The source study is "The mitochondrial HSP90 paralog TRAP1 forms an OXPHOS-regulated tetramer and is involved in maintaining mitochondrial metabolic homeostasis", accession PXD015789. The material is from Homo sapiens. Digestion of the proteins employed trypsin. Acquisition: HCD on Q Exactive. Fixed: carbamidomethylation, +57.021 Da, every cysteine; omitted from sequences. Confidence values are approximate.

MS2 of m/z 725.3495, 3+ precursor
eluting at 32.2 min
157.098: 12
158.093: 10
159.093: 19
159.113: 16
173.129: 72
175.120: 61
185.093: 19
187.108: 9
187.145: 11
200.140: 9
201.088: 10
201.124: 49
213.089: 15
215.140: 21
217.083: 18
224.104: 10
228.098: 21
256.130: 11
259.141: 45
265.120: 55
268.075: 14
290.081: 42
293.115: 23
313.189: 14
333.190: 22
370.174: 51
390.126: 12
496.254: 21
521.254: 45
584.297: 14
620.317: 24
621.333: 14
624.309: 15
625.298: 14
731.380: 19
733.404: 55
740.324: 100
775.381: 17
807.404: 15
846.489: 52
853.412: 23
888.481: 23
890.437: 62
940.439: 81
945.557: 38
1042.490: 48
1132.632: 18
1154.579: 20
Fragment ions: 175.12 (y1 +R), 333.19 (y3 +AS), 496.25 (y4 +Y), 625.30 (y5 +E), 740.32 (y6 +S(fo)), 853.41 (y7 +L), 940.44 (y8 +S), 521.25 (y9^2 +T), 1154.58 (y10 +L), 293.12 (b2 +YE), 158.09 (y1-NH3), 265.12 (a2), 370.17 (internal PSGQ)
Sequences that fit:
1) YESSALPSGQLTSLS(fo)EYASR (prob. 0.90)
Elemental formula: C93H144N24O36 | Precursor error: +4.2 ppm | Bond coverage: 10 of 19 | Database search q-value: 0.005 | Protein: Heat shock protein 75 kDa, mitochondrial (TRAP1, Q12931)